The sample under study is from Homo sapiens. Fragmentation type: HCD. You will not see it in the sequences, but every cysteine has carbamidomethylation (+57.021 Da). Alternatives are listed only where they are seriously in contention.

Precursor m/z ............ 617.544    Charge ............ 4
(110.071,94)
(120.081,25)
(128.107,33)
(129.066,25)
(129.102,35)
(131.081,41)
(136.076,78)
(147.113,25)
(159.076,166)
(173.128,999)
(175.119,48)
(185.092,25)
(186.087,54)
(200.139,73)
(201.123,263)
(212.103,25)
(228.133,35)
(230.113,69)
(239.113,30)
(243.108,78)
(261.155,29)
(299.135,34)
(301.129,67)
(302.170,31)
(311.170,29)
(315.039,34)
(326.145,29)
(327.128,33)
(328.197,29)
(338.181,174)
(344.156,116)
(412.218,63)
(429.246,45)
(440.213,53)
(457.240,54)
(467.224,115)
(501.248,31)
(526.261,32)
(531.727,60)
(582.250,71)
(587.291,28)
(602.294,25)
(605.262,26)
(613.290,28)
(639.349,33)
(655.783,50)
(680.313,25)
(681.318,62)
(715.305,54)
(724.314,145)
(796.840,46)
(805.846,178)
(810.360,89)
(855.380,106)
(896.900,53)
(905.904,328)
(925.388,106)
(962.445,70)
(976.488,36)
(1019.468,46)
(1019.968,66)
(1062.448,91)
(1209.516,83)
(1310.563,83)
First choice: SLTGANITVYHTFHDEVDEYR (high, 99%)
Mods: none
Chemical formula: C109H159N29O37
Calculated mass: 2466.1452 Da
From protein: DNA-dependent metalloprotease SPRTN (SPRTN, Q9H040)
Protein's organism: Homo sapiens
Fragment matches: {"imm(H)": 110.071, "imm(F)": 120.081, "int GA": 129.066, "int TG-CO": 131.081, "imm(Y)": 136.076, "int TG": 159.076, "a2": 173.128, "y1": 175.119, "int AN": 186.087, "int NI-CO": 200.139, "b2": 201.123, "int TGA-H2O": 212.103, "int NI": 228.133, "int TGA": 230.113, "int HT": 239.113, "int GAN": 243.108, "int YH": 301.129, "b3": 302.170, "y2": 338.181, "int TGAN": 344.156, "b5-H2O": 412.218, "y3": 467.224, "int TVYH": 501.248, "b6-H2O": 526.261, "y8++": 531.727, "y4": 582.250, "y9++": 605.262, "parent-NH3++++": 613.290, "b7-H2O": 639.349, "y10++": 655.783, "y5": 681.318, "y11-H2O++": 715.305, "y11++": 724.314, "y12-H2O++": 796.840, "y12++": 805.846, "y6": 810.360, "y13++": 855.380, "y14-H2O++": 896.900, "y14++": 905.904, "y7": 925.388, "y15++": 962.445, "y16++": 1019.468, "y16++ M+1": 1019.968, "y8": 1062.448, "y9": 1209.516, "y10": 1310.563}